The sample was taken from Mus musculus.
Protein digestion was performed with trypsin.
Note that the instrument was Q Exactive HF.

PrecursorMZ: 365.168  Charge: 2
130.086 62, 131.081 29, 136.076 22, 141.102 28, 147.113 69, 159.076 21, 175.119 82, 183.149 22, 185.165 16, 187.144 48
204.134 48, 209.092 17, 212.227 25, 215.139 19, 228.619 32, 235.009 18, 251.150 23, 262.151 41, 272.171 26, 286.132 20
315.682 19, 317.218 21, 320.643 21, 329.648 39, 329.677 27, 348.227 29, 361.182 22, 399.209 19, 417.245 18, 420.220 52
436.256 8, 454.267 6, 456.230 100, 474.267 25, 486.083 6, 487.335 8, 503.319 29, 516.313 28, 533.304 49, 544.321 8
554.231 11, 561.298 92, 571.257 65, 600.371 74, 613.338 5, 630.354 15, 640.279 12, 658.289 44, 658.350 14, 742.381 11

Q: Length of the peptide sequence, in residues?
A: 7 residues in total.

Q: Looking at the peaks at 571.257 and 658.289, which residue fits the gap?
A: Observed 87.032, residue mass 87.032, matched to serine (S).

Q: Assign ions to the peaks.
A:
456.230 → y(4)
175.119 → y(1)
571.257 → y(5)
658.289 → y(6)
262.151 → y(2)
329.648 → y(6)²⁺
228.619 → y(4)²⁺
131.081 → a(2)
320.643 → y(6)-H2O²⁺
159.076 → b(2)
286.132 → y(5)²⁺
399.209 → y(3)
640.279 → y(6)-H2O
554.231 → y(5)-NH3

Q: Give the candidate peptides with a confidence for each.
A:
1. ASDGHSR (0.99)
Looks chimeric with: APSLADR, charge 2, m/z 365.20; its peaks: y(3) 361.182, y(4) 474.267, y(5) 561.298, y(6) 658.350